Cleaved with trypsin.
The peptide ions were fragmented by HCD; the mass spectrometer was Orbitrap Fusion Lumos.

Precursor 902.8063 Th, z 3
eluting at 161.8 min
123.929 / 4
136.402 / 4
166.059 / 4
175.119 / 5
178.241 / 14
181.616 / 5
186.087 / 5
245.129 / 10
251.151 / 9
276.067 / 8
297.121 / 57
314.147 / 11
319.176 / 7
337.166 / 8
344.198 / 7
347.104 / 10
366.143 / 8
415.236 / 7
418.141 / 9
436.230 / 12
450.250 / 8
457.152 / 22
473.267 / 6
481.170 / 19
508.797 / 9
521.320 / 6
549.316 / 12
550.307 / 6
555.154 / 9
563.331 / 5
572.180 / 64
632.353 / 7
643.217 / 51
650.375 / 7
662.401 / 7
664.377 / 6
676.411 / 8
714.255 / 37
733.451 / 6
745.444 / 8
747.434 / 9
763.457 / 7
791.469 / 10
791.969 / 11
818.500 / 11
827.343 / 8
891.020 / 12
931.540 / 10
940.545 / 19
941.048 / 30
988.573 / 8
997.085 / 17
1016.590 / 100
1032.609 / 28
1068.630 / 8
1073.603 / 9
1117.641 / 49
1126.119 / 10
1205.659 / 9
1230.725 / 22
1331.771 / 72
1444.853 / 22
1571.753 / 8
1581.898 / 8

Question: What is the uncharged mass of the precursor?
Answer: 2705.397 Da; that is (m/z − 1.00728) times 3.

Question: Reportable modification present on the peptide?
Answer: Yes. Modification list: cyclisation to pyroglutamate on the N-terminus and carbamidomethylation on C4.

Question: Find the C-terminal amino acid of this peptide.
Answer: Arginine, i.e. R.

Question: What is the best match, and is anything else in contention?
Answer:
1. (-17.03)-QGQC(+57.02)DAAIVAGAHLTLTPTAALQFLR, secure, 99%

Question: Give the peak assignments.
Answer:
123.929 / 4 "?"
136.402 / 4 "?"
166.059 / 4 "?"
175.119 / 5 "y1"
178.241 / 14 "?"
181.616 / 5 "?"
186.087 / 5 "int GQ"
245.129 / 10 "?"
251.151 / 9 "int HL"
276.067 / 8 "int C(+57.02)D"
297.121 / 57 "b3"
314.147 / 11 "?"
319.176 / 7 "?"
337.166 / 8 "int AGAH"
344.198 / 7 "?"
347.104 / 10 "int C(+57.02)DA"
366.143 / 8 "?"
415.236 / 7 "?"
418.141 / 9 "int C(+57.02)DAA"
436.230 / 12 "?"
450.250 / 8 "?"
457.152 / 22 "b4"
473.267 / 6 "?"
481.170 / 19 "?"
508.797 / 9 "y9 2+"
521.320 / 6 "?"
549.316 / 12 "?"
550.307 / 6 "?"
555.154 / 9 "b5-NH3"
563.331 / 5 "y4"
572.180 / 64 "b5"
632.353 / 7 "?"
643.217 / 51 "b6"
650.375 / 7 "?"
662.401 / 7 "?"
664.377 / 6 "?"
676.411 / 8 "y5"
714.255 / 37 "b7"
733.451 / 6 "?"
745.444 / 8 "?"
747.434 / 9 "?"
763.457 / 7 "?"
791.469 / 10 "y14 2+"
791.969 / 11 "y14 2+ M+1"
818.500 / 11 "y7"
827.343 / 8 "b8"
891.020 / 12 "y17 2+"
931.540 / 10 "y18-H2O 2+"
940.545 / 19 "y18 2+"
941.048 / 30 "y18 2+ M+1"
988.573 / 8 "y19-NH3 2+"
997.085 / 17 "y19 2+"
1016.590 / 100 "y9"
1032.609 / 28 "y20 2+"
1068.630 / 8 "?"
1073.603 / 9 "?"
1117.641 / 49 "y10"
1126.119 / 10 "?"
1205.659 / 9 "y23 2+"
1230.725 / 22 "y11"
1331.771 / 72 "y12"
1444.853 / 22 "y13"
1571.753 / 8 "b16-H2O"
1581.898 / 8 "y14"

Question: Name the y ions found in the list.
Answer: y1, y4, y5, y7, y9, y10, y11, y12, y13, y14, y17, y18, y19, y20 and y23.

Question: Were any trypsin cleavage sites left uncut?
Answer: No missed cleavages.

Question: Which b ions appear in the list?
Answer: b3, b4, b5, b6, b7 and b8.